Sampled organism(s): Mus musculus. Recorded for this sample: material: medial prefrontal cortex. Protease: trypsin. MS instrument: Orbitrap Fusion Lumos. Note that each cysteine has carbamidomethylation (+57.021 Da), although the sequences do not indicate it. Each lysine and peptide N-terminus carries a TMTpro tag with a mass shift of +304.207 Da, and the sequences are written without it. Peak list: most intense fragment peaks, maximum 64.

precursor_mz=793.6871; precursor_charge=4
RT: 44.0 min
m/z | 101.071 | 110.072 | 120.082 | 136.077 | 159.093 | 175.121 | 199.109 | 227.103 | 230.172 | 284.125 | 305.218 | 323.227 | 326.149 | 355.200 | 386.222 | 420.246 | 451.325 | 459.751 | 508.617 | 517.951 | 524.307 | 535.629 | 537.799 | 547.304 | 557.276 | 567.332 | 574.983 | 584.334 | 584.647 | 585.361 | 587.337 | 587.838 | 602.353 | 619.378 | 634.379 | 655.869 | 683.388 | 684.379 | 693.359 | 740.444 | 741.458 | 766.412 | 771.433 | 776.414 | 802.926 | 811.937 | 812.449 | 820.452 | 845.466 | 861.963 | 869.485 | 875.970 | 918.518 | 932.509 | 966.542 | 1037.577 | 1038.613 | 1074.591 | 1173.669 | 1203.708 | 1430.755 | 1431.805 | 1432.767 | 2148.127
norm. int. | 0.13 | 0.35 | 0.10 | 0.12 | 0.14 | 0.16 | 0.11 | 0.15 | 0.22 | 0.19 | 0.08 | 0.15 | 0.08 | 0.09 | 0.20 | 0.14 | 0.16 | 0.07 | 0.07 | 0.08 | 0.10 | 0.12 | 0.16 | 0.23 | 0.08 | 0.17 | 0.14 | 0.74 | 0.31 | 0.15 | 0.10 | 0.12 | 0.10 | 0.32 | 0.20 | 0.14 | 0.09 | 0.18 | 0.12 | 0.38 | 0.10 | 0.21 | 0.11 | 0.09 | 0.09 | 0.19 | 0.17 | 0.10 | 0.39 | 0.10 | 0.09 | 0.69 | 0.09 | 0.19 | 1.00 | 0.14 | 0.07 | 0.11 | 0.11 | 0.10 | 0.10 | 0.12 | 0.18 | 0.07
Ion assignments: [(175.121, "y1 +R"), (740.444, "y7"), (869.485, "y8 +E"), (966.542, "y9 +P"), (1037.577, "y10 +A"), (420.246, "b1 +D"), (634.379, "b3 +LT"), (771.433, "b4 +H"), (386.222, "b4^2"), (918.518, "b5 +F"), (459.751, "b5^2"), (1074.591, "b7 +GV"), (537.799, "b7^2"), (1173.669, "b8 +V"), (587.337, "b8^2"), (655.869, "b9^2 +H"), (684.379, "b10^2 +G"), (776.414, "b12^2 +PS"), (517.951, "b12^3"), (811.937, "b13^2 +A"), (875.970, "b14^2 +Q"), (932.509, "b15^2 +L"), (567.332, "y5-17"), (845.466, "y17-18^2"), (802.926, "b13-18^2"), (199.109, "int. PE-28"), (227.103, "int. PE"), (284.125, "int. PEG"), (101.071, "immonium Q"), (110.072, "immonium H"), (120.082, "immonium F"), (305.218, "cleaved tag"), (587.838, "b8^2 iso1")]
Candidate peptides:
- DLTHFGVVHGPSAQLLSAAPEGVPLAQR, probability 99%
Mods: only the fixed ones; Monoisotopic mass: 3170.7161 Da; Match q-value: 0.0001; Source protein: WD repeat-containing protein 54 (Wdr54, Q9R0D8); Neutral mass: 3170.719 Da; Order not shown by the fragments: L2-T3, G6-V7, P11-S12, L16-A18, G22-Q27